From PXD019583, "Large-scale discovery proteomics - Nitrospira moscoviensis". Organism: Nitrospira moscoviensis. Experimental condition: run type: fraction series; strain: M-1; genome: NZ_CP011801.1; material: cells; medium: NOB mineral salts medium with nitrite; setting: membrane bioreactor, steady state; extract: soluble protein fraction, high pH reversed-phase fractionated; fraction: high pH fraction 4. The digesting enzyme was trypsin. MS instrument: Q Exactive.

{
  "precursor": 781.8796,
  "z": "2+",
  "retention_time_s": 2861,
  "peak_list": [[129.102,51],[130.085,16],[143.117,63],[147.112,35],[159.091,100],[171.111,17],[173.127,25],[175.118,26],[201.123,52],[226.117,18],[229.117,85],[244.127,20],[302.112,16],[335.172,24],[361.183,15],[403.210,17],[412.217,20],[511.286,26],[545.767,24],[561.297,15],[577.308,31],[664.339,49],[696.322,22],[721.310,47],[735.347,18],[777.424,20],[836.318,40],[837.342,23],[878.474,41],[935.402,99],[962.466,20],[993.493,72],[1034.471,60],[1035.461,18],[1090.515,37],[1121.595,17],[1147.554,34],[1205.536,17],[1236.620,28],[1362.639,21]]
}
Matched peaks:
ion	m/z
y1	175.118
y3	403.210
y6	721.310
y8	935.402
y9	1034.471
y10	1147.554
y13	1362.639
b2	201.123
b6-H2O	511.286
a2	173.127
Match: VTGGTLVVDC(cam)GTPMR (confidence 90%)
Modifications: carbamidomethylation on C10
Chemical formula: C64H111N19O22S2
Calculated monoisotopic mass: 1561.7592 Da
Intensity explained: 30%
Backbone bonds with an ion: 7 of 14
Protein match: Putative Adenosylcobinamide amidohydrolase (NITMOv2_1841, A0A0K2GBB9)
Measured neutral mass: 1561.745 Da
Probable second peptide in the scan: VEVDKDTLSPTFGR (2+, m/z 782.40): b2 229.117, y5 577.308, y6 664.339, y7 777.424, y8 878.474, y9 993.493, y10 1121.595, y11 1236.620